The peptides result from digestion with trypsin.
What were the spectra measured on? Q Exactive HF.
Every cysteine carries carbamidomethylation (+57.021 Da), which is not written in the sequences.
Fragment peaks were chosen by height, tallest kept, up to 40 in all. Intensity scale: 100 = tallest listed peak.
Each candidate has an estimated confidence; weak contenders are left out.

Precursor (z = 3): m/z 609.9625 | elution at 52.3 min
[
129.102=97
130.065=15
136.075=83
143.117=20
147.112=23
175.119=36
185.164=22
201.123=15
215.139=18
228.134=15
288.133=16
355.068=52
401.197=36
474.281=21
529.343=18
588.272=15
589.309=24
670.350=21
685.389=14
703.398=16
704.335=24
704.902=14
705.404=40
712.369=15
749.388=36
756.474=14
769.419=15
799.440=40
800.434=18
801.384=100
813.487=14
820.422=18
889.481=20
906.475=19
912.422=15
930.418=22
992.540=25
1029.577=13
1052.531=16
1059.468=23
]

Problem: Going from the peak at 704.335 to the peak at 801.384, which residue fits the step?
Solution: The peaks are 97.049 apart, matching proline (P) with residue mass 97.053.

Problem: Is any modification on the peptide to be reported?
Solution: None to report.

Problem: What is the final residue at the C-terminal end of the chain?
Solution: That is arginine (R).

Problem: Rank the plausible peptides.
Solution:
#1 IKNGEQVEEPDDWLR | 90%

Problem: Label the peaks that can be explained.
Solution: y1 at 175.119, y6++ at 401.197, y3 at 474.281, y4 at 589.309, b6 at 670.350, y5 at 704.335, b7 at 769.419, y6 at 801.384, y7-H2O at 912.422, y8 at 1059.468